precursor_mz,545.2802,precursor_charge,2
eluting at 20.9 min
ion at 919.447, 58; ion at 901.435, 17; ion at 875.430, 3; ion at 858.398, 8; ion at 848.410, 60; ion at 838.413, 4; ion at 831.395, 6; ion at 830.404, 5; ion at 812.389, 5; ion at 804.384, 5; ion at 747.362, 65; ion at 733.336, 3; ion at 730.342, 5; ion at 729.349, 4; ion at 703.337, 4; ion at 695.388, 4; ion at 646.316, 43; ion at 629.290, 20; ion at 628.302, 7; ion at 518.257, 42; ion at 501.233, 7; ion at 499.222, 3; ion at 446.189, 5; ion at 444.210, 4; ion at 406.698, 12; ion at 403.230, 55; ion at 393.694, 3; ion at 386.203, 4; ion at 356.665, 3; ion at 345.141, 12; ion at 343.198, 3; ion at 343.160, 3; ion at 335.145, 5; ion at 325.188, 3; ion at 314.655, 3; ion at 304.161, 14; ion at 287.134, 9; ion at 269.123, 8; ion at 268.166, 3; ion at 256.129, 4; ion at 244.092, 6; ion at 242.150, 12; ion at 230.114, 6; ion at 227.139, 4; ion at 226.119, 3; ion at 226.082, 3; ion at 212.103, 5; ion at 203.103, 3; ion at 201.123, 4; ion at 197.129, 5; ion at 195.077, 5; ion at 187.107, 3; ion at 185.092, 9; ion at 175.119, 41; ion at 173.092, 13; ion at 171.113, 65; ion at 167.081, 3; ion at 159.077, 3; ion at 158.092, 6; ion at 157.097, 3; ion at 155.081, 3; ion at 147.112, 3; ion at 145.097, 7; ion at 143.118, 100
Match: GLATTQDVER
Posterior probability: 99%
Mods: none
Elemental formula: C44H76N14O18
Error: -0.3 ppm
Intensity explained: 86%
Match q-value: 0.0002
Neutral mass: 1088.546 Da
Cleavage: one end was not made by the enzyme
Order not fixed by the main ion series: G1-L2
Fragment ions: 175.119 (y1), 304.161 (y2), 403.230 (y3), 518.257 (y4), 646.316 (y5), 747.362 (y6), 848.410 (y7), 919.447 (y8), 171.113 (b2), 242.150 (b3), 343.198 (b4), 158.092 (y1-NH3), 287.134 (y2-NH3), 386.203 (y3-NH3), 501.233 (y4-NH3), 628.302 (y5-H2O), 629.290 (y5-NH3), 314.655 (y5-H2O^2), 729.349 (y6-H2O), 730.342 (y6-NH3), 830.404 (y7-H2O), 901.435 (y8-H2O), 325.188 (b4-H2O), 143.118 (a2), 145.097 (int. AT-CO), 155.081 (int. AT-H2O), 173.092 (int. AT), 185.092 (int. TT-H2O), 203.103 (int. TT), 212.103 (int. TQ-H2O), 230.114 (int. TQ), 244.092 (int. QD), 343.160 (int. QDV), 345.141 (int. TQD), 444.210 (int. TQDV), 446.189 (int. TTQD)

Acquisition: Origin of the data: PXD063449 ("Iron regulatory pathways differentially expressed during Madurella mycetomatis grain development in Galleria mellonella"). Biological source: Madurella mycetomatis. The protease used was trypsin. Spectra from Q Exactive, fragmentation method HCD.